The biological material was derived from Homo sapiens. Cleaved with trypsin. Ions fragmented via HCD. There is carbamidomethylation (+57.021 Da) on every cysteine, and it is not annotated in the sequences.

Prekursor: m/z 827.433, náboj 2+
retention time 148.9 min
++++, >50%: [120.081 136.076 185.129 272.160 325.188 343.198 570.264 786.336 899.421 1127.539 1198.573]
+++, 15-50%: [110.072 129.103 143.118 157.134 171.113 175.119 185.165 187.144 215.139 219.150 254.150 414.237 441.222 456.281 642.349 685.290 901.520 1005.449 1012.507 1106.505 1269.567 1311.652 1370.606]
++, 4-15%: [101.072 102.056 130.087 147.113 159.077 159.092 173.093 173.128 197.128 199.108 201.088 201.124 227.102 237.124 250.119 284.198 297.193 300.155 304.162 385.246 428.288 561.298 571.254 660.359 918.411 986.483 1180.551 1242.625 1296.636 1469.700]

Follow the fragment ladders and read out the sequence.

Precursor (2+) at m/z 827.433: neutral mass 1652.851 Da.

y series, reading in from the C-terminus, initial value water plus a proton (19.018):
y1 175.119: +156.101 = R
y2 304.162: +129.043 = E
y3 441.222: +137.060 = H
y4 570.264: +129.042 = E
y5 685.290: +115.026 = maybe D
y6 786.336: +101.046 = T
y7 899.421: +113.085 = L/I
y8 1012.507: +113.086 = L/I
y9 1127.539: +115.032 = D
y10 1198.573: +71.034 = A
y11 1311.652: +113.079 = L/I
Delta (MH+ - last y): 342.21 = unidentified residues

The b series goes from the N-terminus, and its starting value is a proton (1.007):
b2 185.129: +184.122 = possibly A + L/I (order not shown)
b3 272.160: +87.031 = S
b4 343.198: +71.038 = A
b5 456.281: +113.083 = L/I
b? 642.349: +186.068 = possibly W, or A + D, or E + G (order not shown)

Reading, N- to C-terminus: [184.122]SALADLLT[115.026]EHER (unresolved stretches are given as masses). Leu and Ile weigh the same, so both are written L.

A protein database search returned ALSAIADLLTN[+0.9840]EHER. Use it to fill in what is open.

The gap of 184.122 is AL, calculated 184.121.
The gap of 115.026 is N[+0.9840], calculated 115.027.
The whole peptide comes to 1652.837 Da, against 1652.851 measured.

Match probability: 0.99
Matched peaks: y1 (175.119) | y2 (304.162) | y3 (441.222) | y4 (570.264) | y5 (685.290) | y6 (786.336) | y7 (899.421) | y8 (1012.507) | y9 (1127.539) | y10 (1198.573) | y11 (1311.652) | b2 (185.129) | b3 (272.160) | b4 (343.198) | b5 (456.281) | b7 (642.349) | y10-18 (1180.551) | b3-18 (254.150) | b4-18 (325.188) | a2 (157.134) | a5 (428.288) | int. SA (159.077) | int. LS-28 (173.128) | int. LT-28 (187.144) | int. LT-18 (197.128) | int. LS (201.124) | int. LT (215.139) | int. IAD (300.155) | int. LSAI (385.246) | E immonium (102.056) | H immonium (110.072)